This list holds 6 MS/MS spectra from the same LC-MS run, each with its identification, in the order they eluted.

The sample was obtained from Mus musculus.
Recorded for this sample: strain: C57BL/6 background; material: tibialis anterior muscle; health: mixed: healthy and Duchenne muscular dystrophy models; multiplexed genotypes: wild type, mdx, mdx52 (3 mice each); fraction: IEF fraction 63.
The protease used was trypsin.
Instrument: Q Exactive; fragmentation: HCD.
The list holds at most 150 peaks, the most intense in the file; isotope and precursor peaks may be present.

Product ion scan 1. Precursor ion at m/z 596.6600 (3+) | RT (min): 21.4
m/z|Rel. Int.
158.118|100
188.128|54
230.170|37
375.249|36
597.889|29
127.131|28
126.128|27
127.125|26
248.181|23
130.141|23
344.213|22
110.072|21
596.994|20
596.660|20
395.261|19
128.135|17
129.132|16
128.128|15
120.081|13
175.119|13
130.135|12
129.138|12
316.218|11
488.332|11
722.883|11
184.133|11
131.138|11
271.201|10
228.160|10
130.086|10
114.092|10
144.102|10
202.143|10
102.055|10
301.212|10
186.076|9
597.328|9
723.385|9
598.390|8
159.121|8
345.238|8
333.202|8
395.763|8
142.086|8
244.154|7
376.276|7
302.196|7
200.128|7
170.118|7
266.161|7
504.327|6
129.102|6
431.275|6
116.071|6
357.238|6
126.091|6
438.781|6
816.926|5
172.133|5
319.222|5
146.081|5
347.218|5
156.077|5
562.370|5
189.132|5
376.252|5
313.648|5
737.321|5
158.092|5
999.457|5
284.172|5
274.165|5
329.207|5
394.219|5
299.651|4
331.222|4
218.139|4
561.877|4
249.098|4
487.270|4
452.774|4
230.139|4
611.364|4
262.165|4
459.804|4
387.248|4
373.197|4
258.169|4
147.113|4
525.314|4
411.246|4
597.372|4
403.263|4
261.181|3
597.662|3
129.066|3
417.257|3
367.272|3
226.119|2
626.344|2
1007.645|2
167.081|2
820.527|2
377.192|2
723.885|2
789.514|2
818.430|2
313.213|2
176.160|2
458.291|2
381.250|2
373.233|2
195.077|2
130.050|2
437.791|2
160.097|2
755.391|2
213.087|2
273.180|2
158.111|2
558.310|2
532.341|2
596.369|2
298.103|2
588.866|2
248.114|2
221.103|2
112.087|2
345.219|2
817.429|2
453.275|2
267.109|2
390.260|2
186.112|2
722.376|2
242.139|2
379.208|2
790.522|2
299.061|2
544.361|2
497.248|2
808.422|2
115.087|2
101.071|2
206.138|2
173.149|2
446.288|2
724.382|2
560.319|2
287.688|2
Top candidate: [TMT6plex]-NPQGEEDSK[TMT6plex]LGR - highly likely
Modifications: a TMT 6/10/11-plex tag on the N-terminus and a TMT 6/10/11-plex tag on K9; Formula: C69[13C]8H128N20[15N]2O26; Calculated monoisotopic mass: 1786.9579 Da; Error: +0.1 ppm
Labelled peaks: 101.071 Imm-Q, 102.055 Imm-E, 112.087 Imm-R-NH3, 126.128 reporter ion, 127.125 reporter ion, 127.131 reporter ion, 128.128 reporter ion, 128.135 reporter ion, 129.132 reporter ion, 129.138 reporter ion, 130.135 reporter ion, 130.141 reporter ion, 131.138 reporter ion, 158.092 y1-NH3+, 175.119 y1+, 230.170 intact tag, 316.218 a1+, 344.213 b1+, 345.219 b1+ M+1, 395.261 y5++, 395.763 y5++ M+1, 452.774 y6++, 453.275 y6++ M+1, 596.660 prec+++, 596.994 prec+++ M+1, 597.328 prec+++ M+2, 597.662 prec+++ M+3, 626.344 b4+, 722.376 b9++, 722.883 y11++, 723.385 y11++ M+1, 723.885 y11++ M+2, 724.382 y11++ M+3, 755.391 b5+, 789.514 y5+, 790.522 y5+ M+1, 999.457 b7+

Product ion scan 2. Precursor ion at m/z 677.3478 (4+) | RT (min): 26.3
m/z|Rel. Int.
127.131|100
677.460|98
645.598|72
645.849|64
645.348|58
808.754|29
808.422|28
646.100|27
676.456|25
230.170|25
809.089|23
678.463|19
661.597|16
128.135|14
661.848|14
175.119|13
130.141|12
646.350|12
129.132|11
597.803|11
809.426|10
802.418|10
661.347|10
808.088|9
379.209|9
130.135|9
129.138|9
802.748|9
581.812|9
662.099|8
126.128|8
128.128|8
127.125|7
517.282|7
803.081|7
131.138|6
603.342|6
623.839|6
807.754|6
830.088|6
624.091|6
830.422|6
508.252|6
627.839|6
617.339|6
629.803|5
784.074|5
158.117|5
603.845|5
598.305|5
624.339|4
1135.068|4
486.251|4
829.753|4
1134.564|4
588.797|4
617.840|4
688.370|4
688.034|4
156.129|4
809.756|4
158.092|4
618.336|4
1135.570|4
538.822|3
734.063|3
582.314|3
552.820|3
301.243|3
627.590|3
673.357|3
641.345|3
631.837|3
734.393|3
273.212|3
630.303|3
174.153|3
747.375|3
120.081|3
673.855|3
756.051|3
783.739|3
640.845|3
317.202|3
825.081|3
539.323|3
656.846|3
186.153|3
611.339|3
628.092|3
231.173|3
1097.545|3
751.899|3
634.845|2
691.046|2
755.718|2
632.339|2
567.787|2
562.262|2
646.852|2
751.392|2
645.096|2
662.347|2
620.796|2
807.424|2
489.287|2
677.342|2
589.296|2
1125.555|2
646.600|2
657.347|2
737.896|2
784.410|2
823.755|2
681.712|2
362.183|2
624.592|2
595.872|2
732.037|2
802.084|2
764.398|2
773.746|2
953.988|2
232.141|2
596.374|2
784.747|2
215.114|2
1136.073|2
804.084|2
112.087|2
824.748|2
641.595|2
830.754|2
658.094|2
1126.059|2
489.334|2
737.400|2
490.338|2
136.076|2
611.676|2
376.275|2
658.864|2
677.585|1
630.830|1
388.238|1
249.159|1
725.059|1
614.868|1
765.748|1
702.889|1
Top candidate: [TMT6plex]-SAETEK[TMT6plex]EM[Oxidation]ANM[Oxidation]K[TMT6plex]EEFGR - highly likely
Modifications: a TMT 6/10/11-plex tag on the N-terminus, a TMT 6/10/11-plex tag on K6, oxidation on M8, oxidation on M11 and a TMT 6/10/11-plex tag on K12; Formula: C105[13C]12H191N26[15N]3O39S2; Calculated monoisotopic mass: 2705.3609 Da; Error: +0.4 ppm
Labelled peaks: 112.087 Imm-R-NH3, 120.081 Imm-F, 126.128 reporter ion, 127.125 reporter ion, 127.131 reporter ion, 128.128 reporter ion, 128.135 reporter ion, 129.132 reporter ion, 129.138 reporter ion, 130.135 reporter ion, 130.141 reporter ion, 131.138 reporter ion, 158.092 y1-NH3+, 175.119 y1+, 215.114 y2-NH3+, 230.170 intact tag, 231.173 intact tag M+1, 232.141 y2+, 317.202 b1+, 362.183 y3-NH3+, 379.209 y3+, 388.238 b2+, 489.287 a3+, 508.252 y4+, 517.282 b3+, 552.820 b6++, 617.339 b7++, 617.840 b7++ M+1, 618.336 b7++ M+2, 661.347 prec-CH4SO++++, 661.597 prec-CH4SO++++ M+1, 661.848 prec-CH4SO++++ M+2, 662.099 prec-CH4SO++++ M+3, 747.375 b5+

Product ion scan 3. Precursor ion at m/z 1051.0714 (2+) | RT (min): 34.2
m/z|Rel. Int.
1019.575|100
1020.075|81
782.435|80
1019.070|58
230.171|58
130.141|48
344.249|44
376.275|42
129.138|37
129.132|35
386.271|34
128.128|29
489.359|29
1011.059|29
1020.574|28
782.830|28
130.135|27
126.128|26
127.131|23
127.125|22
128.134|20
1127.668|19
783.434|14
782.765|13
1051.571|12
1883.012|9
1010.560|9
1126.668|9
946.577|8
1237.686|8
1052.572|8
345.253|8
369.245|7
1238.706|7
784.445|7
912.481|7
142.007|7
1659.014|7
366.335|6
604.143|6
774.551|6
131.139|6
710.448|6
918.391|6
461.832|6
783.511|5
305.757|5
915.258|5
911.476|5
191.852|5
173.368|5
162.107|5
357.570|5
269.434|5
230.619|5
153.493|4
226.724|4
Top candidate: [TMT6plex]-RPSPDEPM[Oxidation]TNLELK[TMT6plex] - highly likely
Modifications: a TMT 6/10/11-plex tag on the N-terminus, oxidation on M8 and a TMT 6/10/11-plex tag on K14; Formula: C85[13C]8H155N21[15N]2O29S; Calculated monoisotopic mass: 2100.1291 Da; Error: -0.4 ppm
Labelled peaks: 126.128 reporter ion, 127.125 reporter ion, 127.131 reporter ion, 128.128 reporter ion, 128.134 reporter ion, 129.132 reporter ion, 129.138 reporter ion, 130.135 reporter ion, 130.141 reporter ion, 131.139 reporter ion, 230.171 intact tag, 376.275 y1+, 386.271 b1+, 489.359 y2+, 782.435 b5+, 783.434 b5+ M+1, 911.476 b6+, 946.577 y6+, 1019.070 prec-CH4SO++, 1019.575 prec-CH4SO++ M+1, 1020.075 prec-CH4SO++ M+2, 1020.574 prec-CH4SO++ M+3, 1126.668 y8-CH4SO+

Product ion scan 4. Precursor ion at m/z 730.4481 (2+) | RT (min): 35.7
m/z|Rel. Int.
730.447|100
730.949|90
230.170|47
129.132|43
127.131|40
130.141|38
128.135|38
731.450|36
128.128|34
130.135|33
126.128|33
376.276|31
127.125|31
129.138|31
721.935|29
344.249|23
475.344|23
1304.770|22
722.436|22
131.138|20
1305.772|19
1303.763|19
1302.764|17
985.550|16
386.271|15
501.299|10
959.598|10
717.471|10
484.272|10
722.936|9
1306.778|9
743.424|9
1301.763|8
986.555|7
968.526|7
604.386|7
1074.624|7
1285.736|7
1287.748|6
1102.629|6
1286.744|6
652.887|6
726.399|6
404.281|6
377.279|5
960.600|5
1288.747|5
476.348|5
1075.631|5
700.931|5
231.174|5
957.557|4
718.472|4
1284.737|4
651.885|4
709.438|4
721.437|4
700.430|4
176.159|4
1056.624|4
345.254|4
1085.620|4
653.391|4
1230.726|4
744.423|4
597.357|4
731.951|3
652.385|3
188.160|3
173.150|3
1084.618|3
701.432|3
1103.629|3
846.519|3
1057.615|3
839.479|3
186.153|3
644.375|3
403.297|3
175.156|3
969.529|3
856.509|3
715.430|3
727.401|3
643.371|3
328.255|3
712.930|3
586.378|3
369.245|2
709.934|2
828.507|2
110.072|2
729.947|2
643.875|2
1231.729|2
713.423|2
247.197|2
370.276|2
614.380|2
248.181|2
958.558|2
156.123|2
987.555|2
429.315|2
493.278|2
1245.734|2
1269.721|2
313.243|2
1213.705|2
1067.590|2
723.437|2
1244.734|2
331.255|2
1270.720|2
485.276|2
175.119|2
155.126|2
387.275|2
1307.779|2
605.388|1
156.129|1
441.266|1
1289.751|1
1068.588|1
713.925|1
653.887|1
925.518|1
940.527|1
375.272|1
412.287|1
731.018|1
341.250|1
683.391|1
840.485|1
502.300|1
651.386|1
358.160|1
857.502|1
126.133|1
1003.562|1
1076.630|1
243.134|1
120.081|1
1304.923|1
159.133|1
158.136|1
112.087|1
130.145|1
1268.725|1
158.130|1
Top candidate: [TMT6plex]-RDLELEVK[TMT6plex] - almost certain
Modifications: a TMT 6/10/11-plex tag on the N-terminus and a TMT 6/10/11-plex tag on K8; Formula: C59[13C]8H116N14[15N]2O19; Calculated monoisotopic mass: 1458.8812 Da; Error: +0.3 ppm
Labelled peaks: 112.087 Imm-R-NH3, 126.128 reporter ion, 126.133 reporter ion, 127.125 reporter ion, 127.131 reporter ion, 128.128 reporter ion, 128.135 reporter ion, 129.132 reporter ion, 129.138 reporter ion, 130.135 reporter ion, 130.141 reporter ion, 130.145 reporter ion, 131.138 reporter ion, 230.170 intact tag, 231.174 intact tag M+1, 243.134 internal-LE, 358.160 internal-DLE, 376.276 y1+, 377.279 y1+ M+1, 386.271 b1+, 387.275 b1+ M+1, 475.344 y2+, 476.348 y2+ M+1, 484.272 b2-NH3+, 485.276 b2-NH3+ M+1, 493.278 b6++, 501.299 b2+, 502.300 b2+ M+1, 586.378 y3-H2O+, 597.357 b3-NH3+, 604.386 y3+, 605.388 y3+ M+1, 614.380 b3+, 715.430 a4+, 717.471 y4+, 718.472 y4+ M+1, 721.437 prec-H2O++, 721.935 prec-NH3++, 722.436 prec-NH3++ M+1, 722.936 prec-NH3++ M+2, 723.437 prec-NH3++ M+3, 726.399 b4-NH3+, 727.401 b4-NH3+ M+1, 730.447 prec++, 730.949 prec++ M+1, 731.450 prec++ M+2, 731.951 prec++ M+3, 743.424 b4+, 744.423 b4+ M+1, 828.507 y5-H2O+, 839.479 b5-NH3+, 840.485 b5-NH3+ M+1, 846.519 y5+, 856.509 b5+, 957.557 a6+, 958.558 a6+ M+1, 959.598 y6+, 960.600 y6+ M+1, 968.526 b6-NH3+, 969.529 b6-NH3+ M+1, 985.550 b6+, 986.555 b6+ M+1, 987.555 b6+ M+2, 1056.624 a7+, 1067.590 b7-NH3+, 1068.588 b7-NH3+ M+1, 1074.624 y7+, 1075.631 y7+ M+1, 1076.630 y7+ M+2, 1084.618 b7+, 1085.620 b7+ M+1

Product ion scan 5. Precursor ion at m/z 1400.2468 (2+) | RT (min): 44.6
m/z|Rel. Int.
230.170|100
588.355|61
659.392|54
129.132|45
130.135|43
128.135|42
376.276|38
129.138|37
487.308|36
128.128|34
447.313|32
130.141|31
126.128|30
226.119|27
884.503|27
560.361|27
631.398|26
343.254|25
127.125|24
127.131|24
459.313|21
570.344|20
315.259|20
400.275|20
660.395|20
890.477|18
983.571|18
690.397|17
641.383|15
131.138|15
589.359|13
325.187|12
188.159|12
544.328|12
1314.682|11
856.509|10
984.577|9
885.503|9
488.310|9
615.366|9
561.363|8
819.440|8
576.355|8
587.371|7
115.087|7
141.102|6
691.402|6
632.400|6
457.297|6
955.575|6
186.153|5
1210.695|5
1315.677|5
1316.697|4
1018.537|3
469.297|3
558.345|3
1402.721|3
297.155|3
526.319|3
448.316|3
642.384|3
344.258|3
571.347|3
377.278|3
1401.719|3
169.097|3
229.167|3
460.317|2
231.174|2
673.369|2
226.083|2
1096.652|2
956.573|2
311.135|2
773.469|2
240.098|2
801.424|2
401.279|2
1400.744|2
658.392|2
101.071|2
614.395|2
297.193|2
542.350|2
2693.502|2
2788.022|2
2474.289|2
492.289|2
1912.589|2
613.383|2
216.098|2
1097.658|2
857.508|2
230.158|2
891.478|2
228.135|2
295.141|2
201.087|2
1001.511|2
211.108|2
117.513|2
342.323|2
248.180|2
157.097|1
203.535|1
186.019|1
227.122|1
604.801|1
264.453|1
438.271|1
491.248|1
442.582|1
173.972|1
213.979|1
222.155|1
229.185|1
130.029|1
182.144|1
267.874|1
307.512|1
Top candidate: [TMT6plex]-LGSTAPQVLNTSSPAQQAENEAK[TMT6plex] - almost certain
Modifications: a TMT 6/10/11-plex tag on the N-terminus and a TMT 6/10/11-plex tag on K23; Formula: C113[13C]8H201N31[15N]2O42; Calculated monoisotopic mass: 2798.4816 Da; Error: -0.9 ppm
Labelled peaks: 101.071 Imm-Q, 126.128 reporter ion, 127.125 reporter ion, 127.131 reporter ion, 128.128 reporter ion, 128.135 reporter ion, 129.132 reporter ion, 129.138 reporter ion, 130.135 reporter ion, 130.141 reporter ion, 131.138 reporter ion, 141.102 internal-AP-CO, 169.097 internal-AP, 201.087 internal-AE, 216.098 internal-NT, 226.119 internal-PQ, 227.122 internal-PQ M+1, 228.135 internal-QV, 230.170 intact tag, 231.174 intact tag M+1, 297.155 internal-APQ, 315.259 a1+, 325.187 internal-PQV, 343.254 b1+, 344.258 b1+ M+1, 376.276 y1+, 377.278 y1+ M+1, 400.275 b2+, 401.279 b2+ M+1, 438.271 internal-PQVL, 447.313 y2+, 448.316 y2+ M+1, 459.313 a3+, 460.317 a3+ M+1, 469.297 b3-H2O+, 487.308 b3+, 488.310 b3+ M+1, 558.345 y3-H2O+, 560.361 a4+, 561.363 a4+ M+1, 570.344 b4-H2O+, 571.347 b4-H2O+ M+1, 576.355 y3+, 588.355 b4+, 589.359 b4+ M+1, 631.398 a5+, 632.400 a5+ M+1, 641.383 b5-H2O+, 642.384 b5-H2O+ M+1, 659.392 b5+, 660.395 b5+ M+1, 673.369 y4-NH3+, 690.397 y4+, 691.402 y4+ M+1, 801.424 y5-H2O+, 819.440 y5+, 856.509 a7+, 857.508 a7+ M+1, 884.503 b7+, 885.503 b7+ M+1, 890.477 y6+, 891.478 y6+ M+1, 955.575 a8+, 956.573 a8+ M+1, 983.571 b8+, 984.577 b8+ M+1, 1001.511 y7-NH3+, 1018.537 y7+, 1096.652 b9+, 1097.658 b9+ M+1, 1210.695 b10+, 1314.682 y10+, 1315.677 y10+ M+1

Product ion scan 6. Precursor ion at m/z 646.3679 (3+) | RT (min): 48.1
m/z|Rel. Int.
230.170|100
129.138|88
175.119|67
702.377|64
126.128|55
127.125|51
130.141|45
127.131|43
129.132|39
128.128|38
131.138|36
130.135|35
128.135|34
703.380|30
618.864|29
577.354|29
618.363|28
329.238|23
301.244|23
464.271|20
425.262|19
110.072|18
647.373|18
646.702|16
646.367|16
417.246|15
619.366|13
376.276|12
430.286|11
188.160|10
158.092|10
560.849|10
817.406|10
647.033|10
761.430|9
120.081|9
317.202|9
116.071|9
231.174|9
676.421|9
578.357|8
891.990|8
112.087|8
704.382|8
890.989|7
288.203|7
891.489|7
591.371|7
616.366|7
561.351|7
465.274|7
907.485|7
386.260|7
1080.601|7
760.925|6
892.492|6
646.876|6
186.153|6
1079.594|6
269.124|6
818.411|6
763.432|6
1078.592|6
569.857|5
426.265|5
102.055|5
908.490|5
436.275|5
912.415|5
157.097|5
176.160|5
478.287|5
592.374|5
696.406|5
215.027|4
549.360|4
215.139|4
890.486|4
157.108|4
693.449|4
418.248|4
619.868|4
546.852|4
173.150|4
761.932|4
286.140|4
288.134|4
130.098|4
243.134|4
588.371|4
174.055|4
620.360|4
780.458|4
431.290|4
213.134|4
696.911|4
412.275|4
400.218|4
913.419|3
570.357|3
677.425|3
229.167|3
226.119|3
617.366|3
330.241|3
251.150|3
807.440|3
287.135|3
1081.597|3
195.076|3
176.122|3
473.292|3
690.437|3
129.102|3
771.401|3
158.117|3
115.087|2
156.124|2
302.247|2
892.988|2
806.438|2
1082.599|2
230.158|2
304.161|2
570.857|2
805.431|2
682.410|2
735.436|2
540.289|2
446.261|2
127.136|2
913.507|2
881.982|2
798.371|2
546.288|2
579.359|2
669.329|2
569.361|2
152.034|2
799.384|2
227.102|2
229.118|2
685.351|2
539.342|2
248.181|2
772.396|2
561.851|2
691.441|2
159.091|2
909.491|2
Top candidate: [TMT6plex]-VTWFK[TMT6plex]DGVEIER - almost certain
Modifications: a TMT 6/10/11-plex tag on the N-terminus and a TMT 6/10/11-plex tag on K5; Formula: C84[13C]8H143N19[15N]2O24; Calculated monoisotopic mass: 1936.0824 Da; Error: -0.3 ppm
Labelled peaks: 102.055 Imm-E, 112.087 Imm-R-NH3, 120.081 Imm-F, 126.128 reporter ion, 127.125 reporter ion, 127.131 reporter ion, 127.136 reporter ion, 128.128 reporter ion, 128.135 reporter ion, 129.132 reporter ion, 129.138 reporter ion, 130.135 reporter ion, 130.141 reporter ion, 131.138 reporter ion, 157.108 y1-H2O+, 158.092 y1-NH3+, 159.091 Imm-W, 175.119 y1+, 176.122 y1+ M+1, 230.170 intact tag, 231.174 intact tag M+1, 286.140 internal-GVE, 287.135 y2-NH3+, 301.244 a1+, 302.247 a1+ M+1, 304.161 y2+, 329.238 b1+, 330.241 b1+ M+1, 400.218 y3-NH3+, 412.275 b2-H2O+, 417.246 y3+, 418.248 y3+ M+1, 430.286 b2+, 431.290 b2+ M+1, 546.288 y4+, 560.849 b5++, 561.351 b5++ M+1, 561.851 b5++ M+2, 588.371 a3+, 616.366 b3+, 617.366 b3+ M+1, 618.363 b6++, 618.864 b6++ M+1, 619.366 b6++ M+2, 619.868 b6++ M+3, 620.360 internal-FK[TMT6plex]D, 646.367 prec+++, 646.702 prec+++ M+1, 647.033 prec+++ M+2, 647.373 prec+++ M+3, 685.351 y6-NH3+, 696.406 b8++, 696.911 b8++ M+1, 702.377 y6+, 703.380 y6+ M+1, 704.382 y6+ M+2, 735.436 a4+, 760.925 b9++, 761.430 b9++ M+1, 761.932 b9++ M+2, 763.432 b4+, 806.438 internal-WFK[TMT6plex]D, 817.406 y7+, 818.411 y7+ M+1